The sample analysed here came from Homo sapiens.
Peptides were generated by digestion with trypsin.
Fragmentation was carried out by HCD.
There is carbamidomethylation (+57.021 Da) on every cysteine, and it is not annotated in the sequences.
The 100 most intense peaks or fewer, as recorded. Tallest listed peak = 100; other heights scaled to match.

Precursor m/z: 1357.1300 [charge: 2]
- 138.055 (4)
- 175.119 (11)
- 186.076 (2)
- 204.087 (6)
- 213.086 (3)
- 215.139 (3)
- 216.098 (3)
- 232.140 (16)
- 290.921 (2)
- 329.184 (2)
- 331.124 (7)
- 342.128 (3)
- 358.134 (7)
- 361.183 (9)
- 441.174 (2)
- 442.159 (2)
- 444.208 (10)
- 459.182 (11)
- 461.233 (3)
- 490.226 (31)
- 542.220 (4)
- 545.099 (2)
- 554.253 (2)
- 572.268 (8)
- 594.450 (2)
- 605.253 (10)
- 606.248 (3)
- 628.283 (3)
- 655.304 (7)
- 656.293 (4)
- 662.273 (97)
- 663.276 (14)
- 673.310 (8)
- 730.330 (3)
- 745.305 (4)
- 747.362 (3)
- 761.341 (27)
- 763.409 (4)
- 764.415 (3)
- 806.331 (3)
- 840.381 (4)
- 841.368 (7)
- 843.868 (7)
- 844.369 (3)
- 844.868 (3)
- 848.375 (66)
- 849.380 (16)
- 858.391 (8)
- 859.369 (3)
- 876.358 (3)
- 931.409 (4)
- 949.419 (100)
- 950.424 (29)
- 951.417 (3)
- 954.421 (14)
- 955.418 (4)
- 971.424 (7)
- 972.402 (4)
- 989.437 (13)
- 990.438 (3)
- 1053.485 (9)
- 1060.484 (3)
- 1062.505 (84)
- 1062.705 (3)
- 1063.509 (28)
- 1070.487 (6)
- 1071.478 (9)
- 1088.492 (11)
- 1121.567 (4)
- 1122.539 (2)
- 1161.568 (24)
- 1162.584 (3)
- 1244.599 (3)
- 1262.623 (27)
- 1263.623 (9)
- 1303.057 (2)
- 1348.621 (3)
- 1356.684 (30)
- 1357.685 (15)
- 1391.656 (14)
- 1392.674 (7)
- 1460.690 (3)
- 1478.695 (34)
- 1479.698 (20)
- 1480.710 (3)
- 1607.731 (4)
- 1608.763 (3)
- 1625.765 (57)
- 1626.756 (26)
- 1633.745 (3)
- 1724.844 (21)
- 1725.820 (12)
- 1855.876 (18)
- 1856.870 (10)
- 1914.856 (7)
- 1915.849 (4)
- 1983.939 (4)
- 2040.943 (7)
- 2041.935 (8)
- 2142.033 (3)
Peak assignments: y1 (175.119), b2 (215.139), int TN (216.098), y2 (232.140), b3 (329.184), int TNN[Deamidated] (331.124), int NN[Deamidated]Q (358.134), y3 (361.183), b4 (444.208), int TNN[Deamidated]Q (459.182), y4 (490.226), b5-H2O (554.253), b5 (572.268), y5 (605.253), b6-H2O (655.304), b6-NH3 (656.293), y6 (662.273), y6 iso1 (663.276), b6 (673.310), b7 (730.330), y7 (761.341), b8-H2O (840.381), b8-NH3 (841.368), y8 (848.375), y8 iso1 (849.380), b8 (858.391), y9-H2O (931.409), y9 (949.419), y9 iso1 (950.424), b9-H2O (971.424), b9-NH3 (972.402), b9 (989.437), b9 iso1 (990.438), y10 (1062.505), y10 iso1 (1063.509), b10-H2O (1070.487), b10-NH3 (1071.478), b10 (1088.492), y11 (1161.568), y12-H2O (1244.599), y12 (1262.623), y12 iso1 (1263.623), precursor-NH3(2+) (1348.621), y13 (1391.656), y14-H2O (1460.690), y14 (1478.695), y14 iso1 (1479.698), y14 iso2 (1480.710), y15 (1625.765), y15 iso1 (1626.756), b15-H2O (1633.745), y16 (1724.844), y17 (1855.876), y17 iso1 (1856.870), y18 (1983.939), y19 (2040.943), y19 iso1 (2041.935)
Peptide: ITNN[Deamidated]QTGQMVFSETVITSVGDEEGR (almost certain)
Modifications: deamidation on N4
Monoisotopic mass: 2712.2549 Da
Mass error: -3.5 ppm
Matched intensity: 83%
Protein: Dickkopf-related protein 3 (DKK3, Q9UBP4)
Precursor neutral mass: 2712.245 Da
Stretches of unproven order: I1-T2